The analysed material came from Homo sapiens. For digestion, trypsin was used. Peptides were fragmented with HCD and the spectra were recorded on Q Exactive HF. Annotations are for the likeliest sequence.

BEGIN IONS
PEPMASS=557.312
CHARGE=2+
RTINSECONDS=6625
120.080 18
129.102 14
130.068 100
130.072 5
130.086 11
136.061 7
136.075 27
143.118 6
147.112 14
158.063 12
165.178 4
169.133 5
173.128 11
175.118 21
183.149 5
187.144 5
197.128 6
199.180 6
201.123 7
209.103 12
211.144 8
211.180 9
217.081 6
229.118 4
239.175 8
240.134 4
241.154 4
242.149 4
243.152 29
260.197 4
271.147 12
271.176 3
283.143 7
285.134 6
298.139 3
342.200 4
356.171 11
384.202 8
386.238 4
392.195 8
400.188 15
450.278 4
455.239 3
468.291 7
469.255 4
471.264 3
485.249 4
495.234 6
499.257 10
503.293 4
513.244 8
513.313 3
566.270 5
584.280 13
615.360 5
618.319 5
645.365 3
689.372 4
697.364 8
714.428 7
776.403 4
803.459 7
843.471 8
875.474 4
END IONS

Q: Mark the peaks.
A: 130.068: a1; 243.152: a2; 120.080: imm(F); 400.188: b3; 129.102: y1-H2O; 147.112: y1; 158.063: b1; 209.103: int. HA; 271.147: b2; 356.171: int. FHA; 130.086: y1-NH3; 499.257: b4; 384.202: int. VFH; 513.244: int. EVFH; 843.471: y7; 392.195: b6++; 201.123: int. EV-CO; 714.428: y6; 468.291: y4; 285.134: int. FH; 615.360: y5; 450.278: y4-H2O; 229.118: int. EV; 469.255: int. FHAI; 260.197: y2; 342.200: int. LEV; 455.239: int. VFHA; 471.264: a4

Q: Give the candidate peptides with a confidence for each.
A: (+26)-MLEVFHAIK
Reliability: high

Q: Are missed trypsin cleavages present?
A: No, none.